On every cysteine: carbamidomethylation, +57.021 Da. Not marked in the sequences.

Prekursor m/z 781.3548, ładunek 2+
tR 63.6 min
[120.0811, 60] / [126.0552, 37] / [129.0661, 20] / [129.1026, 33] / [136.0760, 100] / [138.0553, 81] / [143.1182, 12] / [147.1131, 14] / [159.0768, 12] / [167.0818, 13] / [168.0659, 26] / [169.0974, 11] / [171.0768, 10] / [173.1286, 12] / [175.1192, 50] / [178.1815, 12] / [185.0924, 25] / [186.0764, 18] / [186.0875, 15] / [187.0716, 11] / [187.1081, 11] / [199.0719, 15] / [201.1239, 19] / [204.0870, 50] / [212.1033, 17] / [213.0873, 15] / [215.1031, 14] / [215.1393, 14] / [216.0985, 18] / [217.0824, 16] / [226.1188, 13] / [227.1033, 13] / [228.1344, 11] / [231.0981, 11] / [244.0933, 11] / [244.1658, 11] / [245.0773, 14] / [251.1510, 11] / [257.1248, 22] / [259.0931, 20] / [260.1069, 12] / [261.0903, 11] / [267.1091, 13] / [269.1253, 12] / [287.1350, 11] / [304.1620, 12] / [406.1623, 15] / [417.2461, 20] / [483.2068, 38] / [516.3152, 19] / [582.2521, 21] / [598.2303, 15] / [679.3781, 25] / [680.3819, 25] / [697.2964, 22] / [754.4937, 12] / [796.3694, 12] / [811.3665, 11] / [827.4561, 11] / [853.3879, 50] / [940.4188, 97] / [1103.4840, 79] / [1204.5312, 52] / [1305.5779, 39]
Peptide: no peptide assigned
Neutral mass: 1560.695 Da

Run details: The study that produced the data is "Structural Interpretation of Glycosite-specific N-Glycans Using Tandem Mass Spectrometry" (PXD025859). Proteins reduced (DTT), alkylated (iodoacetamide), trypsin digested twice, desalted on C18/HLB; intact glycopeptides enriched by Oasis MAX and/or ZIC-HILIC in different orders; some treated with exoglycosidases; LC-MS/MS on Orbitrap Fusion Lumos with stepped collision energy. Sample details: organism: Mus musculus; material: brain; treatment: sialidase. Protease used: trypsin. Instrument: Orbitrap Fusion Lumos; fragmentation: HCD.